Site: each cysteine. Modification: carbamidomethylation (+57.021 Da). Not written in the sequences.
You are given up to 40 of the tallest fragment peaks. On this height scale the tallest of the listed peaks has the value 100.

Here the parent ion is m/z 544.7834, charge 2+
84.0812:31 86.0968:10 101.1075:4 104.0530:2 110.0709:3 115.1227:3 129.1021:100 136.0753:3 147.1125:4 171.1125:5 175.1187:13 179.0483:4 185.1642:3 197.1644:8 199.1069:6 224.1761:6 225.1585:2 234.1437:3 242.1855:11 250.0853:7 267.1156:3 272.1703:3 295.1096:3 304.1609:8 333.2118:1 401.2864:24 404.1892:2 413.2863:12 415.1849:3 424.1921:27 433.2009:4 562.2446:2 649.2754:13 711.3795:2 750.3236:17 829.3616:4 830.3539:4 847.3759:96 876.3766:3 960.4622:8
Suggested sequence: KLPTSEEER, confident
Modifications: none; Monoisotopic mass: 1087.5510 Da; Backbone bonds with an ion: 8 of 8; Residues whose order the peaks leave open: none
Fragment assignments:
- y1, 175.1187
- y2, 304.1609
- y3, 433.2009
- y4, 562.2446
- y5, 649.2754
- y6, 750.3236
- y7, 847.3759
- y7 2+, 424.1921
- y8, 960.4622
- b2, 242.1855
- y7-H2O, 829.3616
- y7-NH3, 830.3539
- y7-H2O 2+, 415.1849
- b2-H2O, 224.1761
- b2-NH3, 225.1585
- a1, 101.1075
- int. PT-CO, 171.1125
- int. PT, 199.1069
- immonium K-NH3, 84.0812
- immonium L/I, 86.0968

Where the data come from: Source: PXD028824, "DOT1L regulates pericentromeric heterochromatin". Sample organism: Mus musculus. The study asks how the histone methyltransferase DOT1L promotes transcription of pericentromeric major satellite repeats in mouse embryonic stem cells and embryos. A co-immunoprecipitation of HA-tagged DOT1L from embryonic stem cells was analysed by mass spectrometry to identify interacting proteins such as the chromatin remodeler SMARCA5. Digestion protease: trypsin. The mass spectrometer used for acquisition was Q Exactive Plus.